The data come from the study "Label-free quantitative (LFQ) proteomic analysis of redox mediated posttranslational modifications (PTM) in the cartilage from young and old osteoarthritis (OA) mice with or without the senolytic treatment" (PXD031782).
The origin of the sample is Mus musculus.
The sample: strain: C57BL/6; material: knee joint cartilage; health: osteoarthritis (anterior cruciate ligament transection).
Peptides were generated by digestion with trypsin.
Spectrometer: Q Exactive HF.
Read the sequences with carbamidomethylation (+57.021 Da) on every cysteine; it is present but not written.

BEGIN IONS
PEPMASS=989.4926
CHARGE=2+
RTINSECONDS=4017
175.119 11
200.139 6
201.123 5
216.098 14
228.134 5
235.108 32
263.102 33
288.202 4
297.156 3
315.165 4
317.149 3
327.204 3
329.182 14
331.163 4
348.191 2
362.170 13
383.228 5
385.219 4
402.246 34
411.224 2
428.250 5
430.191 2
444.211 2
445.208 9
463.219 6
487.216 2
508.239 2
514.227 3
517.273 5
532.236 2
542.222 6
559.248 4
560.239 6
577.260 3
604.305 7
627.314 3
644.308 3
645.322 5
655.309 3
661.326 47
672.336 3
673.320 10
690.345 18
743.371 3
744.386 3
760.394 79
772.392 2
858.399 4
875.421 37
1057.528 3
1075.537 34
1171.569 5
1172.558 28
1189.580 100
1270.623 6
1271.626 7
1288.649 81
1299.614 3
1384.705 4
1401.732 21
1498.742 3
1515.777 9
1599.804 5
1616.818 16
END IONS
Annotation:
y1: 175.12
int NL-CO: 200.14
int VT: 201.12
int TN: 216.10
int NL: 228.13
a2: 235.11
b2: 263.10
y2: 288.20
int VTN-H2O: 297.16
int VTN: 315.17
int NLV: 327.20
int TNL: 329.18
int FVT: 348.19
b3: 362.17
y3-NH3: 385.22
y3: 402.25
int VTNL: 428.25
int NSLD: 430.19
b4-H2O: 445.21
b4: 463.22
y4: 517.27
b5-H2O: 559.25
b5-NH3: 560.24
b5: 577.26
y5: 604.31
y6: 661.33
b6-H2O: 672.34
b6-NH3: 673.32
b6: 690.35
y7-NH3: 743.37
y7: 760.39
b7-NH3: 772.39
y8-NH3: 858.40
y8: 875.42
y10-H2O: 1057.53
y10: 1075.54
y11-H2O: 1171.57
y11-NH3: 1172.56
y11: 1189.58
y12-NH3: 1271.63
y12: 1288.65
y13-NH3: 1384.71
y13: 1401.73
y14-NH3: 1498.74
y14: 1515.78
y15-NH3: 1599.80
y15: 1616.82
Potential peptides:
- DFVTNLVNSLDVGSDNIR (99%)
Modifications: none; Elemental formula: C84H136N24O31; Calculated monoisotopic mass: 1976.9803 Da; Bond coverage: 15 of 17; Protein: Collagen alpha-3(VI) chain (Col6a3, E9PWQ3); Precursor neutral mass: 1976.971 Da; Residues the ladder does not order: D1-F2, S9-L10